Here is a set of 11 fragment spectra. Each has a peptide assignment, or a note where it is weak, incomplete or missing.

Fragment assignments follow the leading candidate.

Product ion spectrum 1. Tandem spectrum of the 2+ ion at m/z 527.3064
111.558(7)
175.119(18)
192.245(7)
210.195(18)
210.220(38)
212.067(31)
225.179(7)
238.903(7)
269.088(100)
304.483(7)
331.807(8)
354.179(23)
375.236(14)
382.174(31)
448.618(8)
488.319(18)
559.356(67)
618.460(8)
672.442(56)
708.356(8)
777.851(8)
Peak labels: 175.119 y(1) +R, 375.236 y(3) +SL, 488.319 y(4) +L, 559.356 y(5) +A, 672.442 y(6) +I, 212.067 b(2) +N(-nh3)N, 269.088 b(3) +G, 382.174 b(4) +L, 354.179 a(4)
ID: N(-nh3)NGLIALSLR
Certainty: less likely
Other candidates: NN(-nh3)GLIALSLR - less likely
Too few site-determining ions to place the modification firmly.

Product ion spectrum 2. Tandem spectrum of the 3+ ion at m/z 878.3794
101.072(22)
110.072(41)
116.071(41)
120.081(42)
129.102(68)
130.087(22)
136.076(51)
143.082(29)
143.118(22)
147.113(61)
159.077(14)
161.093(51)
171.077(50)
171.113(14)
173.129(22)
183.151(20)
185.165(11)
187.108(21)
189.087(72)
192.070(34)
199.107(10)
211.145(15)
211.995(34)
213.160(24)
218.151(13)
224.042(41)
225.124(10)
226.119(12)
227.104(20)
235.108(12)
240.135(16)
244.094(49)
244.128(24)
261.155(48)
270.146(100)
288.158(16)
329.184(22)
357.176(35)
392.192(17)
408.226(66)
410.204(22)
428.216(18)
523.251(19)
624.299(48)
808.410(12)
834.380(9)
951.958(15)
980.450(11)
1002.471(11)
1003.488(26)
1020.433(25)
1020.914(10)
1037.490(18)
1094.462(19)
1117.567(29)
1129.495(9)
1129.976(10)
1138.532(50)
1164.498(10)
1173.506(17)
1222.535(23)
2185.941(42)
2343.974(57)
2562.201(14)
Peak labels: 147.113 y(1) +K, 261.155 y(2) +N, 408.226 y(3) +F, 523.251 y(4) +D, 624.299 y(5) +T, 980.450 y(8) +DQL, 1037.490 y(9) +G, 1138.532 y(10) +T, 1020.914 y(17) 2+, 1094.462 y(18) 2+ +F, 1129.976 y(19) 2+ +A, 1173.506 y(20) 2+ +S, 189.087 b(2) +ST, 288.158 b(3) +V, 129.102 y(1)-H2O, 130.087 y(1)-NH3, 244.128 y(2)-NH3, 1164.498 y(20)-H2O 2+, 171.077 b(2)-H2O, 270.146 b(3)-H2O, 357.176 b(4)-H2O, 428.216 b(5)-H2O, 161.093 a(2), 159.077 internal-SA, 187.108 internal-VS, 235.108 internal-FS, 244.094 internal-DQ, 101.072 immonium Q, 120.081 immonium F, 136.076 immonium Y
ID: STVSAFSDQYQQETGDQLTDFNK with an aluminium ion in place of three protons (+23.958 Da) (unlocalised)
Certainty: highly likely

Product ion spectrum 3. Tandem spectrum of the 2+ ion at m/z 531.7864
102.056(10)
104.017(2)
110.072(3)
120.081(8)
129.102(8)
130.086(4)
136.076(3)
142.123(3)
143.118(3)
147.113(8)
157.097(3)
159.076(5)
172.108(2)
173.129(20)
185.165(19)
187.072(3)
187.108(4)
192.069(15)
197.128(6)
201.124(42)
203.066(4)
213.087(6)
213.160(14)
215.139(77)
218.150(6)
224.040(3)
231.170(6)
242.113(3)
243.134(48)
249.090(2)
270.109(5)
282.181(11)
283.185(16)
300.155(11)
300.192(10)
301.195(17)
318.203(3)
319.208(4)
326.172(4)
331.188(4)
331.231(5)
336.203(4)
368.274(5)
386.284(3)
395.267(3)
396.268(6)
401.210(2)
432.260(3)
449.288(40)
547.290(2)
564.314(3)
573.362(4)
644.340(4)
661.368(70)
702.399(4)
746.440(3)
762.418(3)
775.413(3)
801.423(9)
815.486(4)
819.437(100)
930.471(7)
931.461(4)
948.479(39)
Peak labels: 147.113 y(1) +K, 661.368 y(5), 331.188 y(5) 2+, 819.437 y(7) +TG, 948.479 y(8) +E, 243.134 b(2) +IE, 129.102 y(1)-H2O, 130.086 y(1)-NH3, 644.340 y(5)-NH3, 801.423 y(7)-H2O, 930.471 y(8)-H2O, 931.461 y(8)-NH3, 326.172 b(3)-H2O, 215.139 a(2), 159.076 internal-TG, 102.056 immonium E
ID: IETGINC[+71.0371]LK as its M+1 isotope
Certainty: less likely

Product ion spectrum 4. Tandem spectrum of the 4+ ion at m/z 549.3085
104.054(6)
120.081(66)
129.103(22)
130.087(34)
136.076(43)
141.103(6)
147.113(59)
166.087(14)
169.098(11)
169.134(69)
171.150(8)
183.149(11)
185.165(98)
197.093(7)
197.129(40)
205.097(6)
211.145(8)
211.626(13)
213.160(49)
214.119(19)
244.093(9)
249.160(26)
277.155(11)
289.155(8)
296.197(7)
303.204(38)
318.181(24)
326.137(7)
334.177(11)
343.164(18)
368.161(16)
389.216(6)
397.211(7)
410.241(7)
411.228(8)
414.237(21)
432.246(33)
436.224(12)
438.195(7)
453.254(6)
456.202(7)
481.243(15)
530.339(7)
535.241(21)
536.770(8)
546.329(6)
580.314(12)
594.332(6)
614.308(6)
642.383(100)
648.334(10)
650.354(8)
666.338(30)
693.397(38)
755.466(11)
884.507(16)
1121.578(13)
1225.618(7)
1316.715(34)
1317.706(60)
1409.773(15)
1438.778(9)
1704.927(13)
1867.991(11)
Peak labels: 147.113 y(1) +K, 303.204 y(3) +GV, 432.246 y(4) +E, 642.383 y(6) +PI, 755.466 y(7) +L, 1121.578 y(10) +VNE(al), 1317.706 y(12) +PV, 213.160 b(2) +LV, 546.329 b(5) +IYG, 693.397 b(6) +F, 129.103 y(1)-H2O, 130.087 y(1)-NH3, 414.237 y(4)-H2O, 650.354 y(12)-H2O 2+, 185.165 a(2), 141.103 internal-AP-CO, 169.098 internal-AP, 169.134 internal-PV-CO, 183.149 internal-LP-CO, 197.129 internal-PV, 205.097 internal-GF, 211.145 internal-LP, 214.119 internal-VN, 249.160 internal-IY-CO, 277.155 internal-IY, 296.197 internal-PVV, 318.181 internal-GFL, 334.177 internal-IYG, 368.161 internal-YGF, 389.216 internal-GFLA, 397.211 internal-PIEG, 410.241 internal-PVVN, 481.243 internal-IYGF, 120.081 immonium F, 136.076 immonium Y
ID: LVIYGFLAPVVNELPIEGVK, carrying an aluminium ion in place of three protons (+23.958 Da) at an undetermined site
Certainty: highly likely

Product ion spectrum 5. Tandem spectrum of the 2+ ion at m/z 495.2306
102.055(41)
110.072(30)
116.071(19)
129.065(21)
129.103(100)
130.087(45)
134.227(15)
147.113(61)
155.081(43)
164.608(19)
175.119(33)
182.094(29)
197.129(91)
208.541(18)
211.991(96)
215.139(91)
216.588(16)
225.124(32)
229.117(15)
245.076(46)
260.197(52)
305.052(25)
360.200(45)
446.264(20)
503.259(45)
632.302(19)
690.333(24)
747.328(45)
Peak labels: 175.119 y(1) +R, 360.200 y(3) +AN, 503.259 y(4) +E(me), 632.302 y(5) +E, 747.328 y(6) +D, 225.124 b(2)-H2O, 102.055 a(1), 215.139 a(2)
ID: ELDEE(me)ANR
Certainty: highly likely

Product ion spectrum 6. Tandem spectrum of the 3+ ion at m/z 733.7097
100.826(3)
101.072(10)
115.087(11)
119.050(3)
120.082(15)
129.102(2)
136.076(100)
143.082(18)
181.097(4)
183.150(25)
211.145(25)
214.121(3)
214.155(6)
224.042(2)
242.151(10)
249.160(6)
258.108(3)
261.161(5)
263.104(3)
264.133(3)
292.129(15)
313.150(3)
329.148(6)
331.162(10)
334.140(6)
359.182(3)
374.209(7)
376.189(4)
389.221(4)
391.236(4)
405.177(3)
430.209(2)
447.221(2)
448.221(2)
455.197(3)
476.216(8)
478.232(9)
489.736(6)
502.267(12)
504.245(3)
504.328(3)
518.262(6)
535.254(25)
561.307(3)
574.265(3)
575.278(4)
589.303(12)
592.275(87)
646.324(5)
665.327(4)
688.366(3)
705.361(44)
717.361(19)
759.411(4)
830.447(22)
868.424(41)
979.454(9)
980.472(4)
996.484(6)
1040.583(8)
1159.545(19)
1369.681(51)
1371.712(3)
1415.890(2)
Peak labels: 331.162 y(3) +N(-nh3)SK, 478.232 y(4) +F, 535.254 y(5) +G, 592.275 y(6) +G, 705.361 y(7) +L, 868.424 y(8) +Y, 996.484 y(9) +Q, 1159.545 y(10) +Y, 1369.681 y(12) +PL, 143.082 b(2) +AA, 214.121 b(3) +A, 329.148 b(4) +D, 476.216 b(5) +F, 589.303 b(6) +L, 717.361 b(7) +Q, 830.447 b(8) +I, 1040.583 b(10) +PL, 129.102 y(1)-H2O, 313.150 y(3)-H2O, 574.265 y(6)-H2O, 979.454 y(9)-NH3, 489.736 y(9)-H2O 2+, 115.087 a(2), 448.221 a(5), 561.307 a(6), 183.150 internal-IP-CO, 211.145 internal-IP, 214.155 internal-LQ-CO, 242.151 internal-LQ, 258.108 internal-AAD, 261.161 internal-FL, 263.104 internal-DF, 292.129 internal-YQ, 334.140 internal-ADF, 374.209 internal-PLY, 376.189 internal-DFL, 389.221 internal-FLQ, 405.177 internal-AADF, 455.197 internal-YQY, 502.267 internal-PLYQ, 504.245 internal-DFLQ, 101.072 immonium Q, 120.082 immonium F, 136.076 immonium Y
ID: AAADFLQIPLYQYLGGFN(-nh3)SK
Certainty: more likely than not

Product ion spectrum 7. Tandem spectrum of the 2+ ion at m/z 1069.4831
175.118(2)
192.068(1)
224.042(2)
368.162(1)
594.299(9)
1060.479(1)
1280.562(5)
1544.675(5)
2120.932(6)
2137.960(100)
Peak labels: 175.118 y(1) +R, 594.299 y(5), 1280.562 y(11), 368.162 b(3) +YGF, 1544.675 b(13), 1060.479 prec-H2O 2+, 2137.960 prec
ID: YGFIYVDRDNEGN(deam)GTFNR
Certainty: about even

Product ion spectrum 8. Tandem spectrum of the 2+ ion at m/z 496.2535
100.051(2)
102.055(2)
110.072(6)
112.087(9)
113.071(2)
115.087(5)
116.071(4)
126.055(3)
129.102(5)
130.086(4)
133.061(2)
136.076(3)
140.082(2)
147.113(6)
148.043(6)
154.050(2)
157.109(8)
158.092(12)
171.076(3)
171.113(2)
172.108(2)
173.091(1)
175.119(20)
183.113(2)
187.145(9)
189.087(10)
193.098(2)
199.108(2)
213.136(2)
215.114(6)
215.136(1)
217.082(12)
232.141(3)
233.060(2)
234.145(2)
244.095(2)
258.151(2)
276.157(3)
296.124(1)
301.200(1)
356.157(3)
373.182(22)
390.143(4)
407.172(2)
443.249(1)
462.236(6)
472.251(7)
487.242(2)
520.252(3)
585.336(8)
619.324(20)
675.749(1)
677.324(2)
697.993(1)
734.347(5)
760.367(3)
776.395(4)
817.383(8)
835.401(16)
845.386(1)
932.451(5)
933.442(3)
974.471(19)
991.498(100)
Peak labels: none made
ID: no reliable match

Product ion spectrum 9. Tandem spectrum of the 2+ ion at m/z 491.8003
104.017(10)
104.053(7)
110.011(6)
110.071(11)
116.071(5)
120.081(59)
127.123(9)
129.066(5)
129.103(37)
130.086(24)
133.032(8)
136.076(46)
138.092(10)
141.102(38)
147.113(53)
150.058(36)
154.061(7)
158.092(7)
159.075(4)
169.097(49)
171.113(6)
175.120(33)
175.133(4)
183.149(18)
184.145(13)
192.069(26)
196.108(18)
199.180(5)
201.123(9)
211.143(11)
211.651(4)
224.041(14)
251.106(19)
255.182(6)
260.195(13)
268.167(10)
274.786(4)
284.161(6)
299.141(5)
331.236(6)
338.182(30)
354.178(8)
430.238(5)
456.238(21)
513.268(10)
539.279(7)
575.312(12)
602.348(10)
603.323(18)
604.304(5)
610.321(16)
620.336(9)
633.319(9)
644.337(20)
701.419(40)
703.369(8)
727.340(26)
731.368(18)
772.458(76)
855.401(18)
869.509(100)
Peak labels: 147.113 y(1) +K, 260.195 y(2) +I, 331.236 y(3) +A, 602.348 y(5) +QE(me), 701.419 y(6) +V, 772.458 y(7) +A, 869.509 y(8) +P, 211.143 b(2) +IP, 129.103 y(1)-H2O, 130.086 y(1)-NH3, 183.149 a(2), 268.167 internal-PAV, 539.279 internal-PAVQE(me), 610.321 internal-PAVQE(me)A
ID: IPAVQE(me)AIK
Certainty: highly likely

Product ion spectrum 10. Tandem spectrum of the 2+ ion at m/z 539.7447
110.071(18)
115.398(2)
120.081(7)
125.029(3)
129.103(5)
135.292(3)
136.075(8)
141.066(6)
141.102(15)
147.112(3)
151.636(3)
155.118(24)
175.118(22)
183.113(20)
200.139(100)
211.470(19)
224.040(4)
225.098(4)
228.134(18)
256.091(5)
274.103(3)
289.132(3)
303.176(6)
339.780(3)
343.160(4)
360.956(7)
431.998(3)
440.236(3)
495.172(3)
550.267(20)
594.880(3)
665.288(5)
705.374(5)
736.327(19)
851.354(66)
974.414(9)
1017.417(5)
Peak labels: 175.118 y(1) +R, 550.267 y(4) +TE(me)M, 665.288 y(5) +D, 736.327 y(6) +A, 851.354 y(7) +D, 228.134 b(2) +NI, 343.160 b(3) +D, 289.132 y(2)-NH3, 200.139 a(2)
ID: NIDADTE(me)MR
Certainty: highly likely

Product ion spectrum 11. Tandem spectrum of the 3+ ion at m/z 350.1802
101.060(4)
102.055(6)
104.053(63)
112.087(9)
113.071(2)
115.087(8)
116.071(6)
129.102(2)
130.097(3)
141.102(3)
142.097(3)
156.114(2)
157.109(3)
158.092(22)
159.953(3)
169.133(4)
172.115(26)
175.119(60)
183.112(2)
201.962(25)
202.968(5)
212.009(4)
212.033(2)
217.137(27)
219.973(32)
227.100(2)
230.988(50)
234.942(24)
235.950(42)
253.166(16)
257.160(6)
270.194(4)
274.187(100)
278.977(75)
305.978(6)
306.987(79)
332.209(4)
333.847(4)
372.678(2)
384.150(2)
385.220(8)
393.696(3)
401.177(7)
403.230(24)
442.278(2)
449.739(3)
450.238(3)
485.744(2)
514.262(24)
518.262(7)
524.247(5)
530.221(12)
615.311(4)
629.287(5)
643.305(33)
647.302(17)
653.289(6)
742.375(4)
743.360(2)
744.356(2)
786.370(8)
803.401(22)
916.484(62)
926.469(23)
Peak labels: 175.119 y(1) +R, 274.187 y(2) +V, 403.230 y(3) +E, 518.262 y(4) +D, 647.302 y(5) +E, 803.401 y(6) +R, 916.484 y(7) +I, 157.109 y(1)-H2O, 158.092 y(1)-NH3, 257.160 y(2)-NH3, 385.220 y(3)-H2O, 629.287 y(5)-H2O, 786.370 y(6)-NH3, 449.739 y(7)-H2O 2+, 450.238 y(7)-NH3 2+, 217.137 a(2), 270.194 internal-IR, 401.177 internal-RED, 514.262 internal-IRED, 530.221 internal-REDE, 102.055 immonium E, 104.053 immonium M, 112.087 immonium R-NH3
ID: MIREDEVR as its M+1 isotope
Certainty: almost certain

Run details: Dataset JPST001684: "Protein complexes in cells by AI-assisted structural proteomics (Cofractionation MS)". Sample source (organism): Bacillus subtilis subsp. subtilis str. 168. Enzymatic digestion was performed using trypsin. Analysis was carried out on Q Exactive.